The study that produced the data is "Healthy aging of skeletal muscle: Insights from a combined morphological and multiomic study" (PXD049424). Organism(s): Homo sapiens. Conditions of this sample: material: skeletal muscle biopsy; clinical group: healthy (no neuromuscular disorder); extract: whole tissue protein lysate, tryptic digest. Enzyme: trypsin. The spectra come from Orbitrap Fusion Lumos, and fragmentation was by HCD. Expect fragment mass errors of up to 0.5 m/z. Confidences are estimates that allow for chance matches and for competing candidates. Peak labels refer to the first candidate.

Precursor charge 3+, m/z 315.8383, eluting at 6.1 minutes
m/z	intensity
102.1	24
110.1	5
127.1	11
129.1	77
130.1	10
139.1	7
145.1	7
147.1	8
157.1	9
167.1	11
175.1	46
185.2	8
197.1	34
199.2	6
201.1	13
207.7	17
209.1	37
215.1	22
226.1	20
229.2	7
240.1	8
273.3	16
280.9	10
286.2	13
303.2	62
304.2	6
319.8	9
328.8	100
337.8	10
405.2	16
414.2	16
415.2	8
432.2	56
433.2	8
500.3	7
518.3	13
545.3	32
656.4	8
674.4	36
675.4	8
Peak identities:
  175.1 y1 +R
  303.2 y2 +K
  432.2 y3 +E
  545.3 y4 +I
  273.3 y4 2+
  674.4 y5 +E
  337.8 y5 2+
  201.1 b4 2+
  157.1 y1-H2O
  286.2 y2-NH3
  414.2 y3-H2O
  656.4 y5-H2O
  145.1 a2
  433.2 y3 iso1
  675.4 y5 iso1
Interpretation: DGVEIEKR
Match confidence: 99%
Next best: none found
Monoisotopic mass: 944.4927 Da; Precursor mass error: +0.4 ppm; From protein: Titin (TTN, Q8WZ42); Position in protein: 28922-28929; Organism: Homo sapiens; Measured neutral mass: 944.493 Da; Residues the ladder does not order: D1-V3